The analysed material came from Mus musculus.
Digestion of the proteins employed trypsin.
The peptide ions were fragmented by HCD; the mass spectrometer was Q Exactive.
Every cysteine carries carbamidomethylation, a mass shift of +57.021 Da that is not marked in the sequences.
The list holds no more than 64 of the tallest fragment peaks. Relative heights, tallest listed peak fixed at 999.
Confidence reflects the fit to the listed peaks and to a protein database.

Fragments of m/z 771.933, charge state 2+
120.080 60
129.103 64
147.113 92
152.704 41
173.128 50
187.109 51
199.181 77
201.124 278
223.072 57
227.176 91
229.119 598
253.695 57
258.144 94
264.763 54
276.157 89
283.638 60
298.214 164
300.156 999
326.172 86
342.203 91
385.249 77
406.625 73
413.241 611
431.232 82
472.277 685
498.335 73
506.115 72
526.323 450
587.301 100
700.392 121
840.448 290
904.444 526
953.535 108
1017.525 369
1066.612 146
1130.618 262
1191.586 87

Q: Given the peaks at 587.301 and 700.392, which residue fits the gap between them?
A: Spacing 113.091 -> leucine or isoleucine (L/I), residue mass 113.084.

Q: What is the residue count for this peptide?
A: 14 residues.

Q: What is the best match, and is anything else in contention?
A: DLAILLGM(ox)LDPVEK
Certainty: 99%

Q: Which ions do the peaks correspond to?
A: y(1)-18 at 129.10; y(1) at 147.11; internal IL-28 at 199.18; a(2) at 201.12; internal IL at 227.18; b(2) at 229.12; y(2)-18 at 258.14; y(2) at 276.16; internal LAI at 298.21; b(3) at 300.16; internal LDP at 326.17; b(4) at 413.24; internal LLGM(ox) at 431.23; y(4) at 472.28; b(5) at 526.32; y(5) at 587.30; y(6) at 700.39; y(8)-64 at 840.45; y(8) at 904.44; y(9)-64 at 953.54; y(9) at 1017.53; y(10)-64 at 1066.61; y(10) at 1130.62

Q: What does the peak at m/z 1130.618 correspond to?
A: m/z 1130.618 is assigned as y(10), that is, the last 10 residues (LLGMLDPVEK), charge 1+.

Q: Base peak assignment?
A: At m/z 300.156: b(3), corresponding to the first 3 residues (DLA), charge 1+.